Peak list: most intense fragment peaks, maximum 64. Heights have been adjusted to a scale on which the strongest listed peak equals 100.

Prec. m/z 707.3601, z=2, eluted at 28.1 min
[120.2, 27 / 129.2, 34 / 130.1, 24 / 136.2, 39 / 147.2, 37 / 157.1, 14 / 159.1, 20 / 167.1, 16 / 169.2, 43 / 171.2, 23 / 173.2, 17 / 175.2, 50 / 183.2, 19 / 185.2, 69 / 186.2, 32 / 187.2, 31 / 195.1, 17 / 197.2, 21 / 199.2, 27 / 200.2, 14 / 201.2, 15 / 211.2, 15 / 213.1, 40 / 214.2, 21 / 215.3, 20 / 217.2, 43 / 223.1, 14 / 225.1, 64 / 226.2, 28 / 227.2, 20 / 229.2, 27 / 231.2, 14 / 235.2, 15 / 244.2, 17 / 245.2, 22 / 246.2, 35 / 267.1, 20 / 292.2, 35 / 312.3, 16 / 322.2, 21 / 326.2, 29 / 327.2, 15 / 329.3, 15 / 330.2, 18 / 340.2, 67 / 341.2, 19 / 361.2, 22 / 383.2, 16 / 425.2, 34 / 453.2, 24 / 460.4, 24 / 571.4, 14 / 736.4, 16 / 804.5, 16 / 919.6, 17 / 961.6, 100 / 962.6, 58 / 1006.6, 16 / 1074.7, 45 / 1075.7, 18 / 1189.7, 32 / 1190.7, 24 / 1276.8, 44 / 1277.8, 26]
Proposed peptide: HSDLPQFESVVR [very strong, 99%]
Chemical formula: C62H96N18O20; Precursor error: +0.6 ppm; Intensity explained: 41%; Bonds covered: 7 of 11; Organism: Apis mellifera
Identified fragments: imm. F = 120.2, y1-H2O = 157.1, y1 = 175.2, a2 = 197.2, b2 = 225.1, a3 = 312.3, b3-H2O = 322.2, b3 = 340.2, a4 = 425.2, b4 = 453.2, y4 = 460.4, y5-H2O = 571.4, y6 = 736.4, y8 = 961.6, y8 iso1 = 962.6, y9 = 1074.7, y9 iso1 = 1075.7, y10 = 1189.7, y10 iso1 = 1190.7, y11 = 1276.8, y11 iso1 = 1277.8

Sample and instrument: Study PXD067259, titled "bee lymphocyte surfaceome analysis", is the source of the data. Source species: Apis mellifera. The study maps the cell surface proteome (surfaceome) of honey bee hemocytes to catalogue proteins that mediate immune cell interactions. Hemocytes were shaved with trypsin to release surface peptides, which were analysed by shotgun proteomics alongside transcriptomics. The sample: material: hemocytes; extract: cell-surface tryptic shaving peptides. Proteolysis was carried out with trypsin. The fragmentation method was HCD, and the measurements were made on Orbitrap Exploris 240. Fragment m/z values are accurate only to about 0.5.